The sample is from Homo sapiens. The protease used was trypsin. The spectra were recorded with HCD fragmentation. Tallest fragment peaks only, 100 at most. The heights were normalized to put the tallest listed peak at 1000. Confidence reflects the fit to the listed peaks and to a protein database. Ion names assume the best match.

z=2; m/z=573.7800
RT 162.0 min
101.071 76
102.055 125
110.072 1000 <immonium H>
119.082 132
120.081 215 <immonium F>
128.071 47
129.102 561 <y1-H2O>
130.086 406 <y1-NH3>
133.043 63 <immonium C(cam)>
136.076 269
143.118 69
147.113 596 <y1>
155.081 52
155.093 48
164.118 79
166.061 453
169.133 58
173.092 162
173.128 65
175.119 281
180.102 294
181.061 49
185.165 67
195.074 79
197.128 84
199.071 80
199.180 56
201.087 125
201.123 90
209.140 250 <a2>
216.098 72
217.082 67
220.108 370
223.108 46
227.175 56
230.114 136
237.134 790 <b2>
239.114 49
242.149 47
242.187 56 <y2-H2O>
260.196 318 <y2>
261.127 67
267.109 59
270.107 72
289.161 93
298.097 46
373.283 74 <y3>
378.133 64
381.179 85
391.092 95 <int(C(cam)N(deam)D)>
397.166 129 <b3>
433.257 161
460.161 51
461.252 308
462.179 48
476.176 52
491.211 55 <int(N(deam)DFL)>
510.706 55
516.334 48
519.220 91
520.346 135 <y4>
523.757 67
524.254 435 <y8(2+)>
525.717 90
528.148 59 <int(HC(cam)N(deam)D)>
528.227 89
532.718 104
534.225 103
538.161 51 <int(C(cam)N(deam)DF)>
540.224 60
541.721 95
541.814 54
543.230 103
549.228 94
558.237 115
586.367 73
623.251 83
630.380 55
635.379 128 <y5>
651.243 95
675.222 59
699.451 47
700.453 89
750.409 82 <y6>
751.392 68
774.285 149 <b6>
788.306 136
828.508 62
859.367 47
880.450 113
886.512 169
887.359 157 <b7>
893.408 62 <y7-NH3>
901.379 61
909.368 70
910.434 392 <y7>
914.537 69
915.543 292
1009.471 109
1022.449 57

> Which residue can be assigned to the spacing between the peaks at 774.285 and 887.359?
It works out to 113.074, which fits leucine or isoleucine (L/I) (residue mass 113.084).

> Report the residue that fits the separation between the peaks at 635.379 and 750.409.
The separation is 115.030, consistent with asparagine (N) with deamidation at residue mass 115.027.

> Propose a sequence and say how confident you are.
VHC(cam)N(deam)DFLIK
Chance of being right: 90%
Close rivals: none

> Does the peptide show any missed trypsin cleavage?
Missed cleavages: none.

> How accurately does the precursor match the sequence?
The theoretical m/z is 573.7842, which gives an error of -7.4 ppm.